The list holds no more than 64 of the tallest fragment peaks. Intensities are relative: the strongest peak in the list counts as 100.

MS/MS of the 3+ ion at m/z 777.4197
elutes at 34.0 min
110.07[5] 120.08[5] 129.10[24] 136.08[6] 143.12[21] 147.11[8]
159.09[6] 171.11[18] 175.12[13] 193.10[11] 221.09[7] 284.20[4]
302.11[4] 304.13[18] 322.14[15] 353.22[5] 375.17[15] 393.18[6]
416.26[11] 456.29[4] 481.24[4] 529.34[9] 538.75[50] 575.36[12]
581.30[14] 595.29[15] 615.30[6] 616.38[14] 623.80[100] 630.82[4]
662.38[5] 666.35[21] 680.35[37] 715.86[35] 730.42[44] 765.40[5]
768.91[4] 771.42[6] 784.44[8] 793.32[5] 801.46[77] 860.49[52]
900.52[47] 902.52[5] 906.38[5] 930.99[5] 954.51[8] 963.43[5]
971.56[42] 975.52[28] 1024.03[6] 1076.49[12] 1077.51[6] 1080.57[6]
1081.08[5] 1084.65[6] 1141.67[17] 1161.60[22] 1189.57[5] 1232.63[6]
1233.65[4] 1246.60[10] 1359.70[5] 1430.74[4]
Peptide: AVISVHCHNDLGLAVANSLAAVR [0.99]
Molecular formula: C100H168N32O30S
Monoisotopic mass: 2329.2325 Da
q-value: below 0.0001
Protein's organism: Akkermansia muciniphila
Explained peaks:
- 110.07: Imm-H
- 143.12: a2
- 171.11: b2
- 175.12: y1
- 284.20: b3
- 353.22: b4-H2O
- 416.26: y4
- 481.24: b9++
- 529.34: y5
- 538.75: b10++
- 595.29: b11++
- 615.30: b12-NH3++
- 616.38: y6
- 623.80: b12++
- 680.35: b13++
- 715.86: b14++
- 730.42: y7
- 765.40: b15++
- 771.42: prec-H2O+++
- 784.44: y8-NH3
- 801.46: y8
- 900.52: y9
- 971.56: y10
- 1024.03: y20++
- 1076.49: b10
- 1080.57: y21++
- 1084.65: y11
- 1141.67: y12
- 1189.57: b11
- 1246.60: b12
Likely interfering peptide: GYTAWDPTSPAFIK, 2+, precursor 777.38. Ions: y1 147.11, b2 221.09, b3 322.14, b4 393.18, y5 575.36, y6 662.38, y8 860.49, y9 975.52, y10 1161.60, y11 1232.63

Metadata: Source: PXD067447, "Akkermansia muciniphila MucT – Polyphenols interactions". Sample species: Akkermansia muciniphila ATCC BAA-835. The sample: strain: MucT (ATCC BAA-835); material: cells; medium: basal medium; treatment: vehicle control; time: 12 h. Digestion of the proteins employed trypsin. These are HCD spectra acquired on Orbitrap Exploris 480.